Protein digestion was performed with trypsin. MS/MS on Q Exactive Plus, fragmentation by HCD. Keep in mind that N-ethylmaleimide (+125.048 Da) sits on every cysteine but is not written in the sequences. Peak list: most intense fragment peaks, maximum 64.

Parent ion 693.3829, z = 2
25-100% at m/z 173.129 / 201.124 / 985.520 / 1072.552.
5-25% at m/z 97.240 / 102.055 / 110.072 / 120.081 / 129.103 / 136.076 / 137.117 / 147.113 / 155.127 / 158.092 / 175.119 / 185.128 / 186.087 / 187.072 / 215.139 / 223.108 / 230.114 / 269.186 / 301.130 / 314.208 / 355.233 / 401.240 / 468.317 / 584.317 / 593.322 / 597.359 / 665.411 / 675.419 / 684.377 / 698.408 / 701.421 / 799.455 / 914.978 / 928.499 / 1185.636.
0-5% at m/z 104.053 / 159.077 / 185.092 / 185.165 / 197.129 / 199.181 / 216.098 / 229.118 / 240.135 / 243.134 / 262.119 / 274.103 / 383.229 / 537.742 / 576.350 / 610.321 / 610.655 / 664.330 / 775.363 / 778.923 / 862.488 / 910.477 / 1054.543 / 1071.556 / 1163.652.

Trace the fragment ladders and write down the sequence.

The precursor appears at m/z 693.3829 with charge 2+; its neutral mass is 1384.751 Da.

y ladder, read from the C-terminal end, beginning with water plus a proton (19.018):
y1 185.128: +166.110 = R(+10.01)
y3 355.233: +170.105 = tentatively A + V, or G + L/I, order unknown
y4 468.317: +113.084 = L/I
y5 597.359: +129.042 = E
y6 698.408: +101.049 = T
y7 799.455: +101.047 = T
y8 928.499: +129.044 = E
y9 985.520: +57.021 = G
y10 1072.552: +87.032 = S
y11 1185.636: +113.084 = L/I
Last y -> MH+ (whole peptide): 200.12 = tentatively L/I + S, or T + V, order unknown

We read the b series from the N-terminus, starting from a proton (1.007):
b2 201.124: +200.117 = tentatively L/I + S, or T + V, order unknown
b3 314.208: +113.084 = L/I
b4 401.240: +87.032 = S

Combined: {200.117}LSGETTEL{170.105}R[Label:13C(6)15N(4)]. These steps give only the mass of each gap. L = Leu or Ile.

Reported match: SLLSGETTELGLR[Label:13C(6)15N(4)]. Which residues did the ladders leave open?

The gap of 200.117 is SL, calculated 200.116.
The gap of 170.105 is GL, calculated 170.106.
Its calculated mass is 1384.744 Da, and the precursor gives 1384.751.

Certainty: confident, 99%
Fragment annotation:
102.055	imm(E)
159.077	internal-GE-CO
173.129	a2+
185.128	y1+
187.072	internal-GE
201.124	b2+
215.139	internal-EL-CO
243.134	internal-EL
274.103	internal-SGE
314.208	b3+
355.233	y3+
383.229	b4-H2O+
401.240	b4+
468.317	y4+
584.317	y11-H2O++
593.322	y11++
597.359	y5+
684.377	parent-H2O++
698.408	y6+
799.455	y7+
928.499	y8+
985.520	y9+
1054.543	y10-H2O+
1072.552	y10+
1185.636	y11+